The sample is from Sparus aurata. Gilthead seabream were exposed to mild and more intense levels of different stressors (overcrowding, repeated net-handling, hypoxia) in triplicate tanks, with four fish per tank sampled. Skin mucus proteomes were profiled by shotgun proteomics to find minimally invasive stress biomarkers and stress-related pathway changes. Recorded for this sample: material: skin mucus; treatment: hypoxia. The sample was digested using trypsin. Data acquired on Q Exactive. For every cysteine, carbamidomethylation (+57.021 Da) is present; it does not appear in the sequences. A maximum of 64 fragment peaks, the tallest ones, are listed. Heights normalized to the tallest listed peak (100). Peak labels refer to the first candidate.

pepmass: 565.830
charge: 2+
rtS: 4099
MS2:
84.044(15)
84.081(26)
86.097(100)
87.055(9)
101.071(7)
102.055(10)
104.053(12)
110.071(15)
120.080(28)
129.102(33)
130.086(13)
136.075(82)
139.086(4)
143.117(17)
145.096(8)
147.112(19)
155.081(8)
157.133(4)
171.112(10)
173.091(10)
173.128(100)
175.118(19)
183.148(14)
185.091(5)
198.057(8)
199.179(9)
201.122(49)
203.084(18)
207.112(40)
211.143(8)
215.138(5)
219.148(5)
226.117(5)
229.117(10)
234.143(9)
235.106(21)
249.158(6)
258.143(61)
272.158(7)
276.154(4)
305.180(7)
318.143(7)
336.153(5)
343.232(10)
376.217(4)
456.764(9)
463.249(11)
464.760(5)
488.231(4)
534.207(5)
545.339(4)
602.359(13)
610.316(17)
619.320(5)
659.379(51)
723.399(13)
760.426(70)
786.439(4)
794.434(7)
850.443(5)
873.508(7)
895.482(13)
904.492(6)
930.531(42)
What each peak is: {"173.128": "a2", "86.097": "imm L/I", "760.426": "y8", "258.143": "b3", "659.379": "y7", "201.122": "b2", "930.531": "y10", "175.118": "y1", "143.117": "int(LG-CO)", "602.359": "y6", "171.112": "int(LG)", "456.764": "y10-H2O²⁺", "873.508": "y9", "272.158": "int(GLT)", "215.138": "int(LT)", "545.339": "y5"}
Suggested sequence: SLGLTGGSAIVR
Confidence: secure
Formula: C48H87N15O16
Calculated mass: 1129.6455 Da
Share of listed intensity explained: 49%
Protein's organism: Sparus aurata
Measured neutral mass: 1129.645 Da